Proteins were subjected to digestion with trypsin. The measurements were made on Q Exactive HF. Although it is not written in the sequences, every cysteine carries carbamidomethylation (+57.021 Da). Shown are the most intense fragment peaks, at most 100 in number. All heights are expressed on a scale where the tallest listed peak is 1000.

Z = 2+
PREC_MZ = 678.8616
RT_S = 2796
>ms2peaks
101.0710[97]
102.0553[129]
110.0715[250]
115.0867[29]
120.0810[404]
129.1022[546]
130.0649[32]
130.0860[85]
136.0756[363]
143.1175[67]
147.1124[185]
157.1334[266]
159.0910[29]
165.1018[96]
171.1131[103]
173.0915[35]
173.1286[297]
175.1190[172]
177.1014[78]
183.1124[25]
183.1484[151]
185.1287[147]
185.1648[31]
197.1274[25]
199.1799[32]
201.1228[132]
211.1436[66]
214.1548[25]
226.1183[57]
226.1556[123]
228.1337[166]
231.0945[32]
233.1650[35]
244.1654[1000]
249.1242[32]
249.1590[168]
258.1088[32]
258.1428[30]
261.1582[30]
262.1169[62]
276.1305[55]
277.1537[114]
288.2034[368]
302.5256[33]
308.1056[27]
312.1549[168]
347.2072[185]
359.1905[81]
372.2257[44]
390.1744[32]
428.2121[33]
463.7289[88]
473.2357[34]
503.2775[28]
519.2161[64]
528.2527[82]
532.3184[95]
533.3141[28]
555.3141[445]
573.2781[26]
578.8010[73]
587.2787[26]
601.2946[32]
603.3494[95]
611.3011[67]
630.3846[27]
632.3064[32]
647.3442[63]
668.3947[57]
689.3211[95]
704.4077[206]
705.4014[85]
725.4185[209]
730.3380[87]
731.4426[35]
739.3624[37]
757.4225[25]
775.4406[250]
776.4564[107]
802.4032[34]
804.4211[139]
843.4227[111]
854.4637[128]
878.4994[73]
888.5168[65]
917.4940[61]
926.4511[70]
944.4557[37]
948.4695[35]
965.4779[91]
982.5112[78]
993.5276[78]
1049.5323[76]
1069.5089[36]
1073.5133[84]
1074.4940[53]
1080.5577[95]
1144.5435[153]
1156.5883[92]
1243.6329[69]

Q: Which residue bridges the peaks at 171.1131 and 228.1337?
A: A residue mass of 57.0215, that of glycine (G), matches the observed gap of 57.0206.

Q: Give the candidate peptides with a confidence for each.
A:
1. LGGFQEGVPIDPK, probability 99%

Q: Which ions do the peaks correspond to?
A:
101.07  imm. Q
102.06  imm. E
120.08  imm. F
129.10  y1-H2O+
130.09  y1-NH3+
143.12  a2+
147.11  y1+
171.11  b2+
226.16  y2-H2O+
228.13  b3+
244.17  y2+
262.12  internal-GGF
359.19  y3+
390.17  internal-GGFQ
632.31  b6+
668.39  y6+
689.32  b7+
725.42  y7+
854.46  y8+
965.48  y9-NH3+
982.51  y9+
1243.63  y12+

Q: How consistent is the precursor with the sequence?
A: m/z calculated: 678.8615. Resulting error: +0.1 ppm.